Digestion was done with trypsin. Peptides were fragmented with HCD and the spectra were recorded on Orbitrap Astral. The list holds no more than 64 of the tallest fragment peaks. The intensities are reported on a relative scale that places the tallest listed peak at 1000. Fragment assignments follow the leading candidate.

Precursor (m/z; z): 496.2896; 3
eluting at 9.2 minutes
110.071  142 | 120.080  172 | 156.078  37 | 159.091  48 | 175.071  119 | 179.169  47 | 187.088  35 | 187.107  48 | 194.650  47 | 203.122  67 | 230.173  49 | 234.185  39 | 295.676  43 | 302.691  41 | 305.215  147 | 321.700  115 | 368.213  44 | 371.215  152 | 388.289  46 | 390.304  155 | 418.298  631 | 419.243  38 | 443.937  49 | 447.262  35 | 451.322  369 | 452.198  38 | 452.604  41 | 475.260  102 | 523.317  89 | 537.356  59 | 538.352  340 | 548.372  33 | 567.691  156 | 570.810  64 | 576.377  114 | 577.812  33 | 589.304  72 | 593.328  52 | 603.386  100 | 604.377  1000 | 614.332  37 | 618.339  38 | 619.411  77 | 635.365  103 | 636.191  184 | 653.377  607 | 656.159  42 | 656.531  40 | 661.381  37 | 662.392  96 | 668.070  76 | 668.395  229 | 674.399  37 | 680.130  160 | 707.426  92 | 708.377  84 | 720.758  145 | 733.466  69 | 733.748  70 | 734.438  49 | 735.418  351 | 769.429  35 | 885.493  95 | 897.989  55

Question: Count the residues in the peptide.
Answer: 7 amino acid residues.

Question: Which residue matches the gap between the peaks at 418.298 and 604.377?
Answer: The gap equals 186.079 and corresponds to tryptophan (W), which has a residue mass of 186.079.

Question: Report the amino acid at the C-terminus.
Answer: Residue: lysine (K).

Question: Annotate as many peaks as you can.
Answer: immonium W (159.091), intact tag (305.215), y4-NH3 2+ (368.213), a1 (390.304), b1 (418.298), y1 (451.322), y2 (538.352), a2 (576.377), b2 (604.377), y3-H2O (635.365), y3 (653.377), a3 (707.426), y4-H2O (734.438), b3 (735.418)

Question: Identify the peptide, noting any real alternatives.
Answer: (+304.21)-IWMVDSK(+304.21)
Confidence: high